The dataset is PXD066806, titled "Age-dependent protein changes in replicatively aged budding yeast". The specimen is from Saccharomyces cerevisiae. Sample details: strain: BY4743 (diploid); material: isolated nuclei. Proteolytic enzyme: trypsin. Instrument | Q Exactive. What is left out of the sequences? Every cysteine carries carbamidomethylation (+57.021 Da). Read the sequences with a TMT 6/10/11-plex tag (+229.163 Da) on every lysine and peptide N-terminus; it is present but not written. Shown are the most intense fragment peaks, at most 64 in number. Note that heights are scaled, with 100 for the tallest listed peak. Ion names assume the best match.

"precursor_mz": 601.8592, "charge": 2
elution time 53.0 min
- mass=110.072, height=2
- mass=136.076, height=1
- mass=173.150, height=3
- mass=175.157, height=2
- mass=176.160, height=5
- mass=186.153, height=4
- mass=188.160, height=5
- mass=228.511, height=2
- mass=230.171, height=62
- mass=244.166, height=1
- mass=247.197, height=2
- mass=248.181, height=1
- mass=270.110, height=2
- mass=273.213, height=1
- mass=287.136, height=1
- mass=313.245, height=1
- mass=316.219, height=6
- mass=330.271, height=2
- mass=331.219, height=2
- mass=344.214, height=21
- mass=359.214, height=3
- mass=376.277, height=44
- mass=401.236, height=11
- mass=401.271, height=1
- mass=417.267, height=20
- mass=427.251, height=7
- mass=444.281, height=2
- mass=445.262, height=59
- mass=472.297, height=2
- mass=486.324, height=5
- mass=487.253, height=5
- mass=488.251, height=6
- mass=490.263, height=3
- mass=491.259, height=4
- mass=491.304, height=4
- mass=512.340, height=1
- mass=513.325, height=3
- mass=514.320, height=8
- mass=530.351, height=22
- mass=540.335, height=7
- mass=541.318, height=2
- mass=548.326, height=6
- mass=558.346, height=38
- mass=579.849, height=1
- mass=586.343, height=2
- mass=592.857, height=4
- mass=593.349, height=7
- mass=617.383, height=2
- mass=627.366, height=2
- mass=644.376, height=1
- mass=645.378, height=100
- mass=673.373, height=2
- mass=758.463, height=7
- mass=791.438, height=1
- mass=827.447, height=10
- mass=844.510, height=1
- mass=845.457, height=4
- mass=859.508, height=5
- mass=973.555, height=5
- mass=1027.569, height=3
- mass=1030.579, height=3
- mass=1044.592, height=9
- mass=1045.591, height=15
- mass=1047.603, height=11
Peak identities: {"y1 +K": 376.277, "y2 +D": 491.304, "y3 +G": 548.326, "y4 +P": 645.378, "y5 +I": 758.463, "y6 +T": 859.508, "b1 +N": 344.214, "b2 +T": 445.262, "b3 +I": 558.346, "b6 +PGD": 827.447, "y4-H2O": 627.366, "b2-H2O": 427.251, "b3-H2O": 540.335, "b3-NH3": 541.318, "a1": 316.219, "a2": 417.267, "a3": 530.351, "p-H2O++": 592.857, "p-NH3++": 593.349, "int PGD": 270.110, "intact tag": 230.171}
Sequence: NTIPGDK, 0.99
Mods: only the fixed ones | Molecular formula: C47[13C]8H93N11[15N]2O16 | Matched intensity: 74% | Cleavages seen: 6 of 6 | Protein: Serine hydroxymethyltransferase, mitochondrial (SHM1, P37292) | Precursor neutral mass: 1201.704 Da | Stretches of unproven order: none